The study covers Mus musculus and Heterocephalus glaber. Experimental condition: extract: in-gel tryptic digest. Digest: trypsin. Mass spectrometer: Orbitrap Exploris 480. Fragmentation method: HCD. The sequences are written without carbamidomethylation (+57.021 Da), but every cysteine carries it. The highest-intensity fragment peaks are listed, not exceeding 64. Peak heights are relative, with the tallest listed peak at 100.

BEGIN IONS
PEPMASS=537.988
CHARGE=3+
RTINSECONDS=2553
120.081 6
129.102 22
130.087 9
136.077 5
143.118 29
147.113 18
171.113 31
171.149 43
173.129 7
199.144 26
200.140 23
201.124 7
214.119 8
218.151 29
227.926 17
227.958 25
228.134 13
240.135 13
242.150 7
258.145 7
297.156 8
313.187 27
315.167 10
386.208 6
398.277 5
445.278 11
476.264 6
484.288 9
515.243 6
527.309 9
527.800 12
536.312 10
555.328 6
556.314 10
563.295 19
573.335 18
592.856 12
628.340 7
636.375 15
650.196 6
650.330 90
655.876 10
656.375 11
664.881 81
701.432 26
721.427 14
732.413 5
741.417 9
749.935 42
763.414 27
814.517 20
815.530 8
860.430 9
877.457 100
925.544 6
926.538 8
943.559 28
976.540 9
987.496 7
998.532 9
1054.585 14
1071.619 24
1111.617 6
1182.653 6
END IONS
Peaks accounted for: y1 +K at 147.113, y2 +A at 218.151, y4 +NI at 445.278, y5 +Q at 573.335, y6 +K at 701.432, y7 +L at 814.517, y8 +E at 943.559, y9 +Q at 1071.619, y9^2 at 536.312, y10^2 +L at 592.856, y11^2 +S at 636.375, y12^2 +G at 664.881, y13^2 +I at 721.427, y14^2 +G at 749.935, b2 +LG at 171.113, y1-H2O at 129.102, y1-NH3 at 130.087, y2-H2O at 200.140, y2-NH3 at 201.124, y5-NH3 at 556.314, y8-H2O at 925.544, y8-NH3 at 926.538, y9-NH3 at 1054.585, y9-H2O^2 at 527.309, y9-NH3^2 at 527.800, y12-H2O^2 at 655.876, y12-NH3^2 at 656.375, y14-NH3^2 at 741.417, a2 at 143.118, int(NI) at 228.134, int(IGS-H2O) at 240.135, int(LQ) at 242.150, int(IGS) at 258.145, int(GIGS) at 315.167, int(LKQN) at 484.288
Candidates:
  LGIGSLQELKQNIAK - 0.99
PTMs: none
Elemental formula: C71H126N20O22
Calculated mass: 1610.9356 Da
Intensity explained: 55%
Cleavages seen: 13 of 14
Order taken from the database: N12-I13
Probable co-eluting peptide: VVNISSMLGR (2+), giving b2 at 199.144, b3 at 313.187, y4 at 476.264, y5 at 563.295, y6 at 650.330, y7 at 763.414, y8 at 877.457